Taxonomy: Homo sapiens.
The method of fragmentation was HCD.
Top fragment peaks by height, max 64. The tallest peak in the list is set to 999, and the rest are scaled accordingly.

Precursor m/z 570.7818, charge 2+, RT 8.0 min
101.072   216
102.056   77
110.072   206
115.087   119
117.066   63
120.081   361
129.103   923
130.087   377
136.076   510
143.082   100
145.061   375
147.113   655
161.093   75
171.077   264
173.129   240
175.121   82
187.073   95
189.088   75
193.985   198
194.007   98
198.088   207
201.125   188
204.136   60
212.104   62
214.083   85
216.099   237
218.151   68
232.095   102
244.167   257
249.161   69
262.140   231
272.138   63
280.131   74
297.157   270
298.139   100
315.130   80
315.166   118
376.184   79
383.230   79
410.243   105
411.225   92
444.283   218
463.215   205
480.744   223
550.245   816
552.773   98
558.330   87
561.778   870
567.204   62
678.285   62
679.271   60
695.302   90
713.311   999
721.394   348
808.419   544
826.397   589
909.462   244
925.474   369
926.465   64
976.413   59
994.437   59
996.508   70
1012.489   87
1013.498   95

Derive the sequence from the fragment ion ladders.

For precursor m/z 570.7818 and charge 2+: neutral mass 1139.549 Da.

Beginning at water plus a proton (19.018), read the y ions from the C-terminus:
y1 147.113: +128.095 = K
y2 262.140: +115.027 = perhaps D
y3 376.184: +114.044 = N
y4 463.215: +87.031 = S
y5 550.245: +87.030 = S
y6 713.311: +163.066 = Y
y7 826.397: +113.086 = L/I
y8 925.474: +99.077 = V
y9 1012.489: +87.015 = S
From the last y ion to the whole peptide (MH+): 128.07 = Q

b ions, from the N-terminus, starting at a proton (1.007):
b2 216.099: +215.092 = a gap, perhaps N + T, or Q + S
b3 315.166: +99.067 = V
b? 994.437: +679.271 = an unread stretch
The gap from the last b ion to the whole peptide (MH+, less water) is 128.11, which corresponds to K

Putting the steps together: QSVLYSSN(115.027 Da)K. This is not a full sequence. Any L could be I.

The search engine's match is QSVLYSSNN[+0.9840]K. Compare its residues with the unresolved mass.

The gap of 115.027 is N[+0.9840], calculated 115.027.
Whole peptide: calculated 1139.546 Da, measured 1139.549.

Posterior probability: 0.99
Peak assignments: a1 at 101.07, y1-H2O at 129.10, y1-NH3 at 130.09, imm(Y) at 136.08, y1 at 147.11, b2-H2O at 198.09, b2 at 216.10, y2 at 262.14, b3-H2O at 297.16, b3-NH3 at 298.14, b3 at 315.17, y3 at 376.18, b4-H2O at 410.24, b4-NH3 at 411.23, y4 at 463.22, y5 at 550.25, prec-H2O^2 at 561.78, y6-H2O at 695.30, y6 at 713.31, y7 at 826.40, y8 at 925.47, b9 at 994.44, y9 at 1012.49, y9 M+1 at 1013.50